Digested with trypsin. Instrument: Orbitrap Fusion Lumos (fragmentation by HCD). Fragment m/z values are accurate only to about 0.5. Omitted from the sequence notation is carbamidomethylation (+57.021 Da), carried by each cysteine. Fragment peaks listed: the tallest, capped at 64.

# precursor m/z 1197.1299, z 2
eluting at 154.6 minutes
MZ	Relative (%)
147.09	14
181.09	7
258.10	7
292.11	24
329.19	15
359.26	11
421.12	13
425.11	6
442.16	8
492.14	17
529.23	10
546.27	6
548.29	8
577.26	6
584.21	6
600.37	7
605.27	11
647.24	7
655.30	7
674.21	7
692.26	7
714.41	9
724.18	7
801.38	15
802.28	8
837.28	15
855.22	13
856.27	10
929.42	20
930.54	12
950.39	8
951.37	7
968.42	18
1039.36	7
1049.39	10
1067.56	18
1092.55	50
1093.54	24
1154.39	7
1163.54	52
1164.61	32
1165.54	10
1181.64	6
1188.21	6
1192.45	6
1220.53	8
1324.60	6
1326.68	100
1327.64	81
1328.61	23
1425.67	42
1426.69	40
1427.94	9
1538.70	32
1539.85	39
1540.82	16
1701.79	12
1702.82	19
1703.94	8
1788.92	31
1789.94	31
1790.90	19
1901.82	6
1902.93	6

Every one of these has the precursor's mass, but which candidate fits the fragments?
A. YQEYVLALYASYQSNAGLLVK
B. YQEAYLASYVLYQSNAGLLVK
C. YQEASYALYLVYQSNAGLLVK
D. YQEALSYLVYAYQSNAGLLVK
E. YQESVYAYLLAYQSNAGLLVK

(D)

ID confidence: fairly confident, 90%
Peaks accounted for:
- 147.09: y1
- 292.11: b2
- 359.26: y3
- 421.12: b3
- 492.14: b4
- 529.23: y5
- 577.26: a5
- 600.37: y6
- 605.27: b5
- 674.21: b6-H2O
- 692.26: b6
- 714.41: y7
- 801.38: y8
- 802.28: y8 iso1
- 837.28: b7-H2O
- 855.22: b7
- 929.42: y9
- 930.54: y9 iso1
- 950.39: b8-H2O
- 968.42: b8
- 1039.36: a9
- 1049.39: b9-H2O
- 1067.56: b9
- 1092.55: y10
- 1093.54: y10 iso1
- 1163.54: y11
- 1164.61: y11 iso1
- 1188.21: parent-H2O²⁺
- 1326.68: y12
- 1327.64: y12 iso1
- 1425.67: y13
- 1426.69: y13 iso1
- 1538.70: y14
- 1701.79: y15
- 1788.92: y16
- 1789.94: y16 iso1